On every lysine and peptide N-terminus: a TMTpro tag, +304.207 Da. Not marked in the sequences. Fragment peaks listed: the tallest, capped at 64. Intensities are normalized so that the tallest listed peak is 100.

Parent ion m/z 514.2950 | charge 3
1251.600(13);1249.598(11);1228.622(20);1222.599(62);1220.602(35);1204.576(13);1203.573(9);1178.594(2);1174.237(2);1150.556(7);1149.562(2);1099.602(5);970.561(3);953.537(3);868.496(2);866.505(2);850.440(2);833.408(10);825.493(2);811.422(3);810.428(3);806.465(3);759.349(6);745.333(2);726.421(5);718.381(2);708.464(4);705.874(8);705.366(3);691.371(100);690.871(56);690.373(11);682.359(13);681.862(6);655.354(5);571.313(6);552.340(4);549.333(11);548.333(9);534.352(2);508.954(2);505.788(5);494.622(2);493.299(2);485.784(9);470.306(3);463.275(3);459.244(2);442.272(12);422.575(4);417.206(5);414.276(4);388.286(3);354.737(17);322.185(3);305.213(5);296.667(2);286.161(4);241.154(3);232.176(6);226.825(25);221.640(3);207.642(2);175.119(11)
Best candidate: HEFDKTR (high, 98%)
Molecular formula: C56[13C]14H111N15[15N]4O19 | Share of listed intensity explained: 18% | Backbone bonds with an ion: 5 of 6 | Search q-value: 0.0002
Marked peaks:
* 175.119 = y1
* 221.640 = b1++
* 286.161 = b2++
* 305.213 = cleaved tag
* 354.737 = y3++
* 414.276 = a1
* 417.206 = b4++
* 442.272 = b1
* 485.784 = y5++
* 571.313 = b2
* 708.464 = y3
* 718.381 = b3
* 806.465 = y4-NH3
* 833.408 = b4
* 953.537 = y5-NH3
* 970.561 = y5
* 1099.602 = y6

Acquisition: Digestion was done with trypsin. The instrument in this experiment was Orbitrap Fusion Lumos.